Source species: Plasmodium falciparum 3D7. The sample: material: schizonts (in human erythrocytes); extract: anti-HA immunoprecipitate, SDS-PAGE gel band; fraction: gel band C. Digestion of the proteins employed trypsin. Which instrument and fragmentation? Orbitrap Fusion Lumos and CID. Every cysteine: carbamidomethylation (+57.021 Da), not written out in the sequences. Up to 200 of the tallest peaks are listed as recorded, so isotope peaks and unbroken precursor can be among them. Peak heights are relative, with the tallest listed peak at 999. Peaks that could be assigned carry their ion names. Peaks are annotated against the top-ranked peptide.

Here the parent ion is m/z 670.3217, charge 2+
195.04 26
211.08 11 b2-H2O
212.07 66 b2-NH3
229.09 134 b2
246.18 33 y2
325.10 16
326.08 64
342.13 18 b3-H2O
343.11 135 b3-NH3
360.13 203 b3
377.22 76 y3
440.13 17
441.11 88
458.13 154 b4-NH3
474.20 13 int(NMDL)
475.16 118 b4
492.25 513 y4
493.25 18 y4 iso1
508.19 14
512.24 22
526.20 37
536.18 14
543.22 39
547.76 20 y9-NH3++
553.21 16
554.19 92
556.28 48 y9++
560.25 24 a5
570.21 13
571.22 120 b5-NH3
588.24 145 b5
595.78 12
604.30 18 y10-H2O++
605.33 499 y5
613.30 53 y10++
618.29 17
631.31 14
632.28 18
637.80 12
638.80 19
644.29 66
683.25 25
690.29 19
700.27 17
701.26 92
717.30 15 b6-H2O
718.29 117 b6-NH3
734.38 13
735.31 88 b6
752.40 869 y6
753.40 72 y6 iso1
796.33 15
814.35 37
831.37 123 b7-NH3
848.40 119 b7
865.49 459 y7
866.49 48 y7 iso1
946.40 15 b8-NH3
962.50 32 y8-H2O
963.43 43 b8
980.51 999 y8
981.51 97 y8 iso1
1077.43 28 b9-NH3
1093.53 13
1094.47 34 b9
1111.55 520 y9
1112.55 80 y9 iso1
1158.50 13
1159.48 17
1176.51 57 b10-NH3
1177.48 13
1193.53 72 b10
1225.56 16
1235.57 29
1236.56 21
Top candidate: NNMDLFIDMVK, 0.99
Elemental formula: C58H94N14O18S2; Theoretical neutral mass: 1338.6312 Da; Precursor error: -1.8 ppm; Share of listed intensity explained: 87%; Bonds covered: 10 of 10; Protein: Serine-repeat antigen protein 6 (SERA6, Q9TY96); Residues: 761-771; Precursor neutral mass: 1338.629 Da; Order not fixed by the main ion series: none